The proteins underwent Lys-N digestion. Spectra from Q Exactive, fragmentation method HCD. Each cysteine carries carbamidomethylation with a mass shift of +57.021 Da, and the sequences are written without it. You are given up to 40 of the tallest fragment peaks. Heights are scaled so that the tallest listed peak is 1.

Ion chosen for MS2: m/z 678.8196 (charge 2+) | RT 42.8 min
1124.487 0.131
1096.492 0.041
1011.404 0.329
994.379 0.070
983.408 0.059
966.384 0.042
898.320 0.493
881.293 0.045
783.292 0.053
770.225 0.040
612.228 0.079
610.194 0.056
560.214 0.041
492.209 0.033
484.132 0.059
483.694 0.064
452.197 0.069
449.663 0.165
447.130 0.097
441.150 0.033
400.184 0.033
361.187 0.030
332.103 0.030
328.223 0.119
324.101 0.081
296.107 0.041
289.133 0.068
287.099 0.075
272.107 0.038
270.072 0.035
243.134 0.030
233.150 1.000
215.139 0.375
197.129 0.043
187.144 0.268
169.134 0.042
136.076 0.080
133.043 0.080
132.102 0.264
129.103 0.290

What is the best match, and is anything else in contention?
KCYCGNDLLTL
Certainty: confident

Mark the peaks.
y1 at 132.102 | immonium C(cam) at 133.043 | immonium Y at 136.076 | y2-H2O at 215.139 | y2 at 233.150 | b2-NH3 at 272.107 | internal-GND at 287.099 | b2 at 289.133 | internal-CY-CO at 296.107 | internal-CY at 324.101 | y3-H2O at 328.223 | internal-CGN at 332.103 | internal-GNDL at 400.184 | b7-NH3 2+ at 441.150 | internal-CGND at 447.130 | b7 2+ at 449.663 | b3 at 452.197 | internal-CYC at 484.132 | b4 at 612.228 | b6 at 783.292 | b7-NH3 at 881.293 | b7 at 898.320 | a8 at 983.408 | b8-NH3 at 994.379 | b8 at 1011.404 | a9 at 1096.492 | b9 at 1124.487

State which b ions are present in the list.
b2, b3, b4, b6, b7, b8 and b9.

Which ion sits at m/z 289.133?
The peak at m/z 289.133 is assigned to b2, which represents the first 2 residues (KC), charge 1+.

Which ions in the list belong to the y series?
y1 and y2.